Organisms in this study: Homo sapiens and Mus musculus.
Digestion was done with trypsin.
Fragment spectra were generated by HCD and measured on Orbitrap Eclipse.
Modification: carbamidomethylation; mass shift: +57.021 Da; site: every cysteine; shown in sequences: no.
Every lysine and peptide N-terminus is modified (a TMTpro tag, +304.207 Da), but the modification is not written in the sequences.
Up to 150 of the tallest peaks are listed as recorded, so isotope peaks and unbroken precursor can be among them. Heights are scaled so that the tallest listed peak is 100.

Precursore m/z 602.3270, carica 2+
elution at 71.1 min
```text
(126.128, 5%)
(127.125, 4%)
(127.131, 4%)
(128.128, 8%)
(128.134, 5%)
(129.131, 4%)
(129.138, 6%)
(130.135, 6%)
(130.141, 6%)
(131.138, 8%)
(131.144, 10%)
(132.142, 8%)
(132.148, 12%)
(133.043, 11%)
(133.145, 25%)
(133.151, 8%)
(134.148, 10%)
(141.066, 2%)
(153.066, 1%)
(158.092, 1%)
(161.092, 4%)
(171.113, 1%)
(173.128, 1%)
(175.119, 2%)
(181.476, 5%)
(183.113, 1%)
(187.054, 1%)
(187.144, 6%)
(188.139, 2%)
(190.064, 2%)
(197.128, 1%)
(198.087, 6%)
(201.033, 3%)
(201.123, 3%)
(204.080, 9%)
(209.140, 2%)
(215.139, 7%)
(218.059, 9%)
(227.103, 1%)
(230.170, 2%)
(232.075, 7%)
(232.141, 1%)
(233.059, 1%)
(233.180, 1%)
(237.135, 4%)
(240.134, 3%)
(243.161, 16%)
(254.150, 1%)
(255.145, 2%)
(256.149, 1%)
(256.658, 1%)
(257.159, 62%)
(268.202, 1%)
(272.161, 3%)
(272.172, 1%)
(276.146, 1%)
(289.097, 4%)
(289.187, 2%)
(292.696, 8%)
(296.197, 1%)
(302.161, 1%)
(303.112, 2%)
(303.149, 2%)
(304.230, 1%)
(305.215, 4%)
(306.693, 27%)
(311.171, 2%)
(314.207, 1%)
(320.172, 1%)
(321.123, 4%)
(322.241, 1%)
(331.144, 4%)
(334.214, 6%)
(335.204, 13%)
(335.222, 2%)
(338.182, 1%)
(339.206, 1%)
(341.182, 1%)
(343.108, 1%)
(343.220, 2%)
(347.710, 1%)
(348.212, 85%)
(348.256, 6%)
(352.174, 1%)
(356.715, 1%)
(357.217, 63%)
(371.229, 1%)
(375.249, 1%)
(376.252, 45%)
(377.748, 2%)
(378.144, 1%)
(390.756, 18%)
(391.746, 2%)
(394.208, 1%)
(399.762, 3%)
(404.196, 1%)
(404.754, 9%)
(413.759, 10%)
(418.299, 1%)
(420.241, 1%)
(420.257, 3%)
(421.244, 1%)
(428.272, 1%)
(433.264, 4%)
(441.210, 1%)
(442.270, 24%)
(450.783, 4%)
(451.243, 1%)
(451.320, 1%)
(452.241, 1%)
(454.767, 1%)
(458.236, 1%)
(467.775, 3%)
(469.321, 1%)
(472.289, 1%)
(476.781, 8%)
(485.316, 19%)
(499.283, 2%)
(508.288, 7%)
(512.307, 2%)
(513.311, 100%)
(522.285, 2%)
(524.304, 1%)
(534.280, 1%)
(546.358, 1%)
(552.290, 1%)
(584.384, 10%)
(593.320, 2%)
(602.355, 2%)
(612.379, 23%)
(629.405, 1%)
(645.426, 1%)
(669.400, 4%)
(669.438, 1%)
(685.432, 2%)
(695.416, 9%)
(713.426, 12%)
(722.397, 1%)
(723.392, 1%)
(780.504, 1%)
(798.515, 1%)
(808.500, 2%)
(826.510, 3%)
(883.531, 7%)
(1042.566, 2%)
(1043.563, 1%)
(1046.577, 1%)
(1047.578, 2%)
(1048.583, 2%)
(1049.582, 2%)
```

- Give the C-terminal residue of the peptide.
  A, that is, alanine.

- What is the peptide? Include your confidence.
  AHVTLGCAA (confidence 99%)

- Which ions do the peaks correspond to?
  161.092 y(2); 321.123 y(3); 378.144 y(4); 376.252 b(1); 513.311 b(2); 612.379 b(3); 713.426 b(4); 357.217 b(4)^2; 826.510 b(5); 413.759 b(5)^2; 883.531 b(6); 442.270 b(6)^2; 522.285 b(7)^2; 303.112 y(3)-18; 695.416 b(4)-18; 348.212 b(4)-18^2; 808.500 b(5)-18; 404.754 b(5)-18^2; 433.264 b(6)-18^2; 348.256 a(1); 485.316 a(2); 584.384 a(3); 685.432 a(4); 798.515 a(5); 593.320 p-18^2; 171.113 int. LG; 173.128 int. VT-28; 183.113 int. VT-18; 187.144 int. TL-28; 190.064 int. GC-28; 197.128 int. TL-18; 201.123 int. VT; 204.080 int. CA-28; 209.140 int. HV-28; 215.139 int. TL; 218.059 int. GC; 232.075 int. CA; 237.135 int. HV; 254.150 int. TLG-18; 272.161 int. TLG; 289.097 int. GCA; 296.197 int. VTL-18; 314.207 int. VTL; 320.172 int. HVT-18; 331.144 int. LGC; 338.182 int. HVT; 371.229 int. VTLG; 133.043 imm(C(cam)); 305.215 tag ion; 126.128 reporter ion; 127.125 reporter ion; 127.131 reporter ion; 128.128 reporter ion; 128.134 reporter ion; 129.131 reporter ion; 129.138 reporter ion; 130.135 reporter ion; 130.141 reporter ion; 131.138 reporter ion; 131.144 reporter ion; 132.142 reporter ion; 132.148 reporter ion; 133.145 reporter ion; 133.151 reporter ion; 134.148 reporter ion

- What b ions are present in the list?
  b1, b2, b3, b4, b5, b6 and b7.

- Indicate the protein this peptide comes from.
  2',3'-cyclic-nucleotide 3'-phosphodiesterase (Cnp, P16330, Mus musculus), residues 328 to 336.

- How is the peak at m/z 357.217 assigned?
  For m/z 357.217, the assignment is b(4)^2: the first 4 residues (AHVT), charge 2+.

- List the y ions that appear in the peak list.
  y2, y3 and y4.